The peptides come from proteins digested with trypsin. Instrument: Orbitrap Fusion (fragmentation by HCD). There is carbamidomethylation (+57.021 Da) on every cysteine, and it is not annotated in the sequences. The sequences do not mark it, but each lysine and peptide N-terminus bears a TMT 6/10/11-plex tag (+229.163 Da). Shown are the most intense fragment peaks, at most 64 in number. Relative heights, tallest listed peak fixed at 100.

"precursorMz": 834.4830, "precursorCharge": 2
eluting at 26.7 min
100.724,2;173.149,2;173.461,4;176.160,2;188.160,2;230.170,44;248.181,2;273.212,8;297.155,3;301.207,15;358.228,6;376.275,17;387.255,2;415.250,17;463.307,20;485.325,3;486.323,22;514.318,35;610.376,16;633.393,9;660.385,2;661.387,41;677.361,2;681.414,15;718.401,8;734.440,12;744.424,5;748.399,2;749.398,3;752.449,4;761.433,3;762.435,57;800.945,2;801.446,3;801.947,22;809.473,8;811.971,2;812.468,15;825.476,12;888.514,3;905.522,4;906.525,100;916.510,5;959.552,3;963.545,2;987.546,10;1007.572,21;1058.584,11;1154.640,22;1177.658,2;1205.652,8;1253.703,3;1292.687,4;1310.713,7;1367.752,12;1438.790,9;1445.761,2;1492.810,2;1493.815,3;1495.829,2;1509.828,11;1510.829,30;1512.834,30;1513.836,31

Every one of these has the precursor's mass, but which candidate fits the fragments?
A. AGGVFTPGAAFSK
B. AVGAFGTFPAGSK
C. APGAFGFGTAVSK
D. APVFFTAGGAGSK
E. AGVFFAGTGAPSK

Answer: A
Matched ions (b and y): 22 for A, 6 for B, 6 for C, 7 for D and 8 for E.

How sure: 0.99
Annotated peaks: {"y7": 906.525, "b6": 762.435, "cleaved tag": 230.170, "b5": 661.387, "b4": 514.318, "y9": 1154.640, "a4": 486.323, "y8": 1007.572, "y2": 463.307, "y1": 376.275, "b3": 415.250, "y3": 610.376, "b1": 301.207, "y4": 681.414, "y5-18": 734.440, "parent-18(2+)": 825.476, "y12": 1367.752, "b10": 1058.584, "b9": 987.546, "a5": 633.393, "y6": 809.473, "a1": 273.212, "b11": 1205.652, "b2": 358.228, "b6-18": 744.424, "b8": 916.510, "y5": 752.449, "b12": 1292.687, "a9": 959.552, "y7-18": 888.514, "int. PGAA": 297.155, "y10": 1253.703, "a3": 387.255, "a11": 1177.658}